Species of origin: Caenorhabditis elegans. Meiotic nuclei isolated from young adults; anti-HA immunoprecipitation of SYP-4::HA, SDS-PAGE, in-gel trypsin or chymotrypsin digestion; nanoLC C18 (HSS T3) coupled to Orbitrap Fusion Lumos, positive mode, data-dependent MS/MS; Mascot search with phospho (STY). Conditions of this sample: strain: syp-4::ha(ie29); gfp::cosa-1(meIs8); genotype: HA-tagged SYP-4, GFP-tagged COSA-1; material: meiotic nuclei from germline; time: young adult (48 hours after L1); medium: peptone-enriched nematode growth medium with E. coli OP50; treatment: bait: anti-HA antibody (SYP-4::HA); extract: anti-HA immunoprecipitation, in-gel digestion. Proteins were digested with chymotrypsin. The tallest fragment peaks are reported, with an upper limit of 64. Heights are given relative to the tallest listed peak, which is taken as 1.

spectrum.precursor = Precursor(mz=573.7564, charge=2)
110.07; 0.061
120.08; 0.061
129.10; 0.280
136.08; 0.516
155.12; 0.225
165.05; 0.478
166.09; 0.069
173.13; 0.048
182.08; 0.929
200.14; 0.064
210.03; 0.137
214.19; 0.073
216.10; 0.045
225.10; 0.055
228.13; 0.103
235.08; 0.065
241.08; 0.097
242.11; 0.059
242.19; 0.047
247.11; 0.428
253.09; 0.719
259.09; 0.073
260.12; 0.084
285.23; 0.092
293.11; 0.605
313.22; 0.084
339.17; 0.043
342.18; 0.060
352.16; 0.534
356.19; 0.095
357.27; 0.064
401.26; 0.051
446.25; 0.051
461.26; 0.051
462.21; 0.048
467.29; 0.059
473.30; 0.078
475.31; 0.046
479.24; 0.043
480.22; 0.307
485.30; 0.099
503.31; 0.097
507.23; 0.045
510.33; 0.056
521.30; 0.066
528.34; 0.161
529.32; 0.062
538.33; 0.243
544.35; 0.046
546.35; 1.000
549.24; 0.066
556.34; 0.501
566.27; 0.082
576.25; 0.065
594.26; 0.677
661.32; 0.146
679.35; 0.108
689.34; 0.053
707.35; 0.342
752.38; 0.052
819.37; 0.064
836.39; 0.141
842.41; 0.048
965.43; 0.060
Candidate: DHVQNLEEY
Probability: 99%
Elemental formula: C49H71N13O19
Monoisotopic mass: 1145.4989 Da
Precursor mass error: -0.6 ppm
Matched intensity: 53%
Cleavages seen: 7 of 8
From protein: alpha-1,2-Mannosidase (mans-1, P90787)
Observed mass: 1145.498 Da
Order taken from the database: D1-H2
Fragment assignments:
| m/z | ion |
|---|---|
| 182.08 | y_1 |
| 253.09 | b_2 |
| 594.26 | b_5 |
| 293.11 | y_2-H2O |
| 352.16 | b_3 |
| 136.08 | Imm-Y |
| 707.35 | b_6 |
| 480.22 | b_4 |
| 836.39 | b_7 |
| 679.35 | a_6 |
| 228.13 | internal VQ |
| 241.08 | internal EE-H2O |
| 356.19 | internal QNL |
| 566.27 | a_5 |
| 259.09 | internal EE |
| 576.25 | b_5-H2O |
| 235.08 | b_2-H2O |
| 819.37 | b_7-NH3 |
| 200.14 | internal VQ-CO |
| 110.07 | Imm-H |
| 342.18 | internal VQN |
| 965.43 | b_8 |
| 225.10 | a_2 |
| 689.34 | b_6-H2O |
| 462.21 | b_4-H2O |
| 479.24 | internal HVQN |